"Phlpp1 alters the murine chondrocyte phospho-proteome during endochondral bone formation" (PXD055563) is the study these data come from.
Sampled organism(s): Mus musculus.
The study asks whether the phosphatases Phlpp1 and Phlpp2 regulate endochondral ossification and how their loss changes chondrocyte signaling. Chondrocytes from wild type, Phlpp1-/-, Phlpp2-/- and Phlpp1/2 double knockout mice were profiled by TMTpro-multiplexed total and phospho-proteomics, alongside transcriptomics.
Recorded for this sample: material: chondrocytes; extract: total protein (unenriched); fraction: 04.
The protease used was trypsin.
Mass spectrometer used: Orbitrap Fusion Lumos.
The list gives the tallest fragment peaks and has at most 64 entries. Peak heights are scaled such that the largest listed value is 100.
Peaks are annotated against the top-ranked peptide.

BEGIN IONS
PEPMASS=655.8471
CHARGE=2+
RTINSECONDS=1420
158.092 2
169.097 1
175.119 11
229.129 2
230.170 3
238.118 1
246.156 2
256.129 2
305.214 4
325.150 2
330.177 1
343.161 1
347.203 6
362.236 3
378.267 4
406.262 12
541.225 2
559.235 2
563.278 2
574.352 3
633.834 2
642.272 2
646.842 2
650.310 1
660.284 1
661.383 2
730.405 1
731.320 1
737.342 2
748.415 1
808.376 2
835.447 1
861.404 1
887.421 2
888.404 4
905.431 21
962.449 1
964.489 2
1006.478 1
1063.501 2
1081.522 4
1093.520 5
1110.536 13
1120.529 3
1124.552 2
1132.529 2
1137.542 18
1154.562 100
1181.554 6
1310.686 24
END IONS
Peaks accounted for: y1 175.119 | y2 246.156 | y3 347.203 | y5 563.278 | y6 650.310 | y7 737.342 | y8 808.376 | y9 905.431 | b1 406.262 | b3 574.352 | b4 661.383 | b5 748.415 | b6 835.447 | b7 964.489 | y1-NH3 158.092 | y2-NH3 229.129 | y3-NH3 330.177 | y9-H2O 887.421 | y9-NH3 888.404 | b5-H2O 730.405 | a1 378.267 | prec-H2O²⁺ 646.842 | prec 1310.686 | int PAS-H2O 238.118 | int PAS 256.129 | int PASS 343.161 | int PASSSE 559.235 | tag ion 305.214
Best candidate: (+304.21)-TPASSSETAR - near certain
Mods: a TMTpro tag on the N-terminus | Formula: C47[13C]7H92N14[15N]2O21 | Calculated mass: 1309.6798 Da | Taxon: Mus musculus | Precursor neutral mass: 1309.680 Da | Order not fixed by the main ion series: none